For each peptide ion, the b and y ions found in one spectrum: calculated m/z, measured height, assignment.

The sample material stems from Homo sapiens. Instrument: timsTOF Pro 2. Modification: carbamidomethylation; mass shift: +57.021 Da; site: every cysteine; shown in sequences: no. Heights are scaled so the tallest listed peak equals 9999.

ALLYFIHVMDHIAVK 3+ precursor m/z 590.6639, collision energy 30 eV
* 317.218 -> 3796 y(3)
* 456.752 -> 4699 y(8)^2
* 525.282 -> 4938 y(9)^2
* 567.361 -> 5302 y(5)
* 581.824 -> 9999 y(10)^2
* 655.358 -> 2229 y(11)^2
* 670.845 -> 5844 b(11)^2
* 682.388 -> 5600 y(6)
* 736.890 -> 7289 y(12)^2
* 793.432 -> 5000 y(13)^2
* 813.429 -> 4638 y(7)
* 849.974 -> 5000 y(14)^2
* 912.497 -> 2590 y(8)
* 1049.556 -> 3554 y(9)
* 1162.640 -> 5302 y(10)
* 1309.708 -> 542 y(11)
* 1340.682 -> 3193 b(11)

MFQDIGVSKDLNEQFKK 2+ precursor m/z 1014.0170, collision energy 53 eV
* 407.175 -> 6991 b(3)
* 522.202 -> 5693 b(4)
* 635.286 -> 3496 b(5)
* 692.307 -> 9999 b(6)
* 1006.503 -> 3496 b(9)
* 1021.531 -> 894 y(8)
* 1149.626 -> 5932 y(9)
* 1236.658 -> 5366 y(10)
* 1392.748 -> 6503 y(12)

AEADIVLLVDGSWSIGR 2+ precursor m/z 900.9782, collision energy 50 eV
* 432.257 -> 7953 y(4)
* 500.235 -> 9770 b(5)
* 599.304 -> 8295 b(6)
* 712.388 -> 3523 b(7)
* 762.389 -> 6933 y(7)
* 877.416 -> 2954 y(8)
* 924.540 -> 3750 b(9)
* 976.485 -> 6816 y(9)
* 1089.569 -> 7045 y(10)
* 1096.589 -> 9999 b(11)
* 1202.653 -> 4318 y(11)
* 1301.721 -> 9433 y(12)

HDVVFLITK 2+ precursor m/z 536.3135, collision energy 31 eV
* 248.160 -> 1305 y(2)
* 352.162 -> 3669 b(3)
* 361.245 -> 1820 y(3)
* 451.230 -> 6113 b(4)
* 474.329 -> 1277 y(4)
* 598.298 -> 9999 b(5)
* 621.397 -> 1848 y(5)
* 711.382 -> 9345 b(6)
* 720.465 -> 1739 y(6)
* 819.534 -> 8368 y(7)
* 824.466 -> 571 b(7)
* 925.514 -> 489 b(8)
* 934.561 -> 8315 y(8)

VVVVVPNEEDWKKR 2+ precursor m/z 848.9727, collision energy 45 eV
* 199.144 -> 5986 b(2)
* 298.213 -> 6235 b(3)
* 397.281 -> 9999 b(4)
* 496.349 -> 3457 b(5)
* 617.388 -> 4260 y(4)
* 861.458 -> 2284 y(6)
* 1104.543 -> 6171 y(8)
* 1201.596 -> 4506 y(9)
* 1300.664 -> 5185 y(10)
* 1399.733 -> 4135 y(11)

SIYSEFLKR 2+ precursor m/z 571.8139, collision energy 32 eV
* 364.187 -> 5209 b(3)
* 416.298 -> 5000 y(3)
* 563.366 -> 9999 y(4)
* 692.409 -> 3332 y(5)
* 779.441 -> 7446 y(6)
* 942.504 -> 3386 y(7)

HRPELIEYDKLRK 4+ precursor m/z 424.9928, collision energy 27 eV
* 260.635 -> 5961 b(4)^2
* 272.700 -> 7406 y(4)^2
* 294.167 -> 9760 b(2)
* 303.214 -> 3493 y(2)
* 317.177 -> 8315 b(5)^2
* 373.719 -> 6083 b(6)^2
* 411.745 -> 5903 y(6)^2
* 416.298 -> 4758 y(3)
* 438.240 -> 3613 b(7)^2
* 520.263 -> 8915 b(4)
* 532.809 -> 6323 y(8)^2
* 544.393 -> 4397 y(4)
* 589.351 -> 1205 y(9)^2
* 633.347 -> 9999 b(5)
* 659.420 -> 2890 y(5)
* 746.431 -> 4880 b(6)
* 822.483 -> 3252 y(6)
* 875.473 -> 3193 b(7)
* 951.526 -> 4938 y(7)
* 1038.537 -> 4277 b(8)
* 1064.610 -> 4035 y(8)